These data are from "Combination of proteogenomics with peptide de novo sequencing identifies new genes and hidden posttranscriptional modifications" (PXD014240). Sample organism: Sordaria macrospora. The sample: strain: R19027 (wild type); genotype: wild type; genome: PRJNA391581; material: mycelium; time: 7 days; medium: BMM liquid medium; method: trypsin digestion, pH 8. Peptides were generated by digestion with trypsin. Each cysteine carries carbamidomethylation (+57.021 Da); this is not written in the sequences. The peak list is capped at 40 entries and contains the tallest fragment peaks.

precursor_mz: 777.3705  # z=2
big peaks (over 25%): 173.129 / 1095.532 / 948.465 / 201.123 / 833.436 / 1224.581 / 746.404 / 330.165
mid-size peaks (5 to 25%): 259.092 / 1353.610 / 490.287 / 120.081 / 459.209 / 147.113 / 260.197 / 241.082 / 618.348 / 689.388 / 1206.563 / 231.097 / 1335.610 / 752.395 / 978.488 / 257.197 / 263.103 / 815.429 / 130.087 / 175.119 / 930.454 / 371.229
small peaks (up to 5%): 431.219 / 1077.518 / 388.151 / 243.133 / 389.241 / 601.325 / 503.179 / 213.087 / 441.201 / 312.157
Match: SLEEFDSGAQTEIK
Confidence in the match: 0.99
Precursor error: +0.5 ppm | Explained intensity: 95% | Bond coverage: 12 of 13 | Protein match: Clathrin light chain (SMACR_04471, A0A8S8ZYA3) | Location: 7-20 | Order not fixed by the main ion series: S1-L2
Fragment ions: 173.129 is a2, 1095.532 is y10, 948.465 is y9, 201.123 is b2, 833.436 is y8, 1224.581 is y11, 746.404 is y7, 330.165 is b3, 259.092 is internal EE, 1353.610 is y12, 490.287 is y4, 120.081 is immonium F, 459.209 is b4, 147.113 is y1, 260.197 is y2, 241.082 is internal EE-H2O, 618.348 is y5, 689.388 is y6, 1206.563 is y11-H2O, 231.097 is internal TE, 1335.610 is y12-H2O, 263.103 is internal FD, 815.429 is y8-H2O, 130.087 is y1-NH3, 930.454 is y9-H2O, 371.229 is y3-H2O, 1077.518 is y10-H2O, 243.133 is internal LE, 389.241 is y3, 601.325 is y5-NH3, 213.087 is internal TE-H2O, 441.201 is b4-H2O, 312.157 is b3-H2O